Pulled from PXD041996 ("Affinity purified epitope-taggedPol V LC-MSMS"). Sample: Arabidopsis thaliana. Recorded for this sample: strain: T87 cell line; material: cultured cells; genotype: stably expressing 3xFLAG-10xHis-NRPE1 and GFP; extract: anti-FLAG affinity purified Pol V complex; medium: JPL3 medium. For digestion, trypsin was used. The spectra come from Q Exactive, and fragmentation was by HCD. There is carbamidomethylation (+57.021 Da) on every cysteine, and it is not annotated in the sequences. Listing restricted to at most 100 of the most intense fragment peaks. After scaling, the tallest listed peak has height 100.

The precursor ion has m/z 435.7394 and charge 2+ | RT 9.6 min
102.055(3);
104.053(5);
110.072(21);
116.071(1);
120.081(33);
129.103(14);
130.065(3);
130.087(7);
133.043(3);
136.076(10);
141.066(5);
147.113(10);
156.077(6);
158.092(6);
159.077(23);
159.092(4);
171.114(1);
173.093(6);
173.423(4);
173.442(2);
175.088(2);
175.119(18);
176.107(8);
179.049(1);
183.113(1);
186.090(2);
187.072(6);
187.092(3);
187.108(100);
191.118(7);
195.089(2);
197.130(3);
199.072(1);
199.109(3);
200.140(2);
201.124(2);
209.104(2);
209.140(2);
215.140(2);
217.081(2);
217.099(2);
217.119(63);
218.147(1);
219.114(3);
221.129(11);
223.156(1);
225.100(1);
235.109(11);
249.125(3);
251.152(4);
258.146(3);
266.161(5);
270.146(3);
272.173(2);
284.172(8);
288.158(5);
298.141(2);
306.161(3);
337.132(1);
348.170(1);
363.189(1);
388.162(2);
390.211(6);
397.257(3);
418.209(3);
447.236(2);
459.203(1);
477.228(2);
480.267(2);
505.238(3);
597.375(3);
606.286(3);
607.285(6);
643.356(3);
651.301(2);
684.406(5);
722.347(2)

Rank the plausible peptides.
DASSIIHK
P(correct): 0.95

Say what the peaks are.
imm H = 110.072, y1-H2O = 129.103, y1-NH3 = 130.087, y1 = 147.113, a2 = 159.077, b2 = 187.072, y2-H2O = 266.161, y2 = 284.172, y3 = 397.257, y5 = 597.375, y6 = 684.406

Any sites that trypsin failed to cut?
None present.

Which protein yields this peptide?
Uncharacterized protein AT4g22290 (At4g22290, O49634), residues 760 to 767 (other genes whose proteins hold it: 11).

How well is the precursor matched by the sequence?
The mass error is +4.1 ppm, as the calculated m/z is 435.7376.